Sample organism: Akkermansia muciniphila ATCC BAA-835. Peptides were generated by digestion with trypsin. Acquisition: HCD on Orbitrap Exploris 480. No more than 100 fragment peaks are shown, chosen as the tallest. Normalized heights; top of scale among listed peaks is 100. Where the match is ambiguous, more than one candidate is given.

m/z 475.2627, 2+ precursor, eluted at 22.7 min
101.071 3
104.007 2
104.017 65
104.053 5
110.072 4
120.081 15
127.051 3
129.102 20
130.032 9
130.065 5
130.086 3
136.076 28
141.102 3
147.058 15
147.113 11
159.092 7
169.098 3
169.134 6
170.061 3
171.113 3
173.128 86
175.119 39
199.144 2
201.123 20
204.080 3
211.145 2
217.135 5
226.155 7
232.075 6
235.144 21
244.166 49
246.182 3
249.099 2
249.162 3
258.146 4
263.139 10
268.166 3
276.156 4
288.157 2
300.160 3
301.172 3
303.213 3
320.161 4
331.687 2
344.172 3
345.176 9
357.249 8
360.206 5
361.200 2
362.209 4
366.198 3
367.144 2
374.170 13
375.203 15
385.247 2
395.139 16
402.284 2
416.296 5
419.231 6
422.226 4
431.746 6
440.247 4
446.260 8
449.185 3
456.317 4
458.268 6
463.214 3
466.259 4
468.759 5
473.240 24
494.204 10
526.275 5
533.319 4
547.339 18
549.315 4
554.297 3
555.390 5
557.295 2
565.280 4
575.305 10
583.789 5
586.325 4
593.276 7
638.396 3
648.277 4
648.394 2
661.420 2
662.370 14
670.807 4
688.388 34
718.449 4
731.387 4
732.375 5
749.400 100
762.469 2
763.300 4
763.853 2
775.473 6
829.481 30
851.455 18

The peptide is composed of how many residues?
Its length is 8 residues.

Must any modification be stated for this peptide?
Yes, it is modified: propionamide on C1.

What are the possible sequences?
C[+71.0371]GYVVIPK [90%]

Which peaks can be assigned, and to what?
147.113 y1, 244.166 y2, 357.249 y3, 456.317 y4, 555.390 y5, 718.449 y6, 775.473 y7, 232.075 b2, 395.139 b3, 494.204 b4, 593.276 b5, 129.102 y1-H2O, 130.086 y1-NH3, 226.155 y2-H2O, 147.058 a1, 204.080 a2, 367.144 a3, 565.280 a5, 466.259 precursor-H2O++, 136.076 Imm-Y